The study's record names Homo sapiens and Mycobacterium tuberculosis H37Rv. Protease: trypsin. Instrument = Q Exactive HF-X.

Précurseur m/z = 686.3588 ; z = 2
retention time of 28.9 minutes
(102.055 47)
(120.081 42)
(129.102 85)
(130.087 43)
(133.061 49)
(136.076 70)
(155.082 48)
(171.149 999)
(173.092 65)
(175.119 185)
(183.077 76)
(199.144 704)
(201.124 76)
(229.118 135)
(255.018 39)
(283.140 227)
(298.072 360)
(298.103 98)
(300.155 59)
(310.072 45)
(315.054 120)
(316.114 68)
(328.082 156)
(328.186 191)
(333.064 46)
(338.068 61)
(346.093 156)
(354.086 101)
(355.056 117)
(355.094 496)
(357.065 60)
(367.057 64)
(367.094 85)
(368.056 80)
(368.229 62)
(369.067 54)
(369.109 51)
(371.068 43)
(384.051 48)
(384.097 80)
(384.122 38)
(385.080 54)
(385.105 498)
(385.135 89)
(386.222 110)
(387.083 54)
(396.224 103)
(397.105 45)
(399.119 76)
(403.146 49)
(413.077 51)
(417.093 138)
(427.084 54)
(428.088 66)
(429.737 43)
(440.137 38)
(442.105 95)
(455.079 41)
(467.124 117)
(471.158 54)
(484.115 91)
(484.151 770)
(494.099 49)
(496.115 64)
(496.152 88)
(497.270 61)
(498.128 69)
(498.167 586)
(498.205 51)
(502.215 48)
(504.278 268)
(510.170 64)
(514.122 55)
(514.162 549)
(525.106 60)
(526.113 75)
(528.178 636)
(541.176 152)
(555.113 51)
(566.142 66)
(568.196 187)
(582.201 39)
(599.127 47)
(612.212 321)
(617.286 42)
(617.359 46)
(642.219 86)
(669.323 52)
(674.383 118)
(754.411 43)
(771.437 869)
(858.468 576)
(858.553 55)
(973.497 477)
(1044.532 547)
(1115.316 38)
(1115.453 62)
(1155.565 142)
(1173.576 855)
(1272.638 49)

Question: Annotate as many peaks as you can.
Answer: y1 +R (175.119), y4 +TVE (504.278), y5 +I (617.359), y6 +G (674.383), y7 +P (771.437), y7^2+ (386.222), y8 +S (858.468), y8^2+ (429.737), y9 +D (973.497), y10 +A (1044.532), y11 +E (1173.576), y12 +V (1272.638), b2 +VV (199.144), b3 +E (328.186), y7-17 (754.411), y11-18 (1155.565), a2 (171.149), internal EAD-18 (298.103), internal VEA (300.155), internal EAD (316.114), internal EADS (403.146), Imm-E (102.055)

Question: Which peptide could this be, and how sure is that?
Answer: VVEADSPGITVER, probability 0.99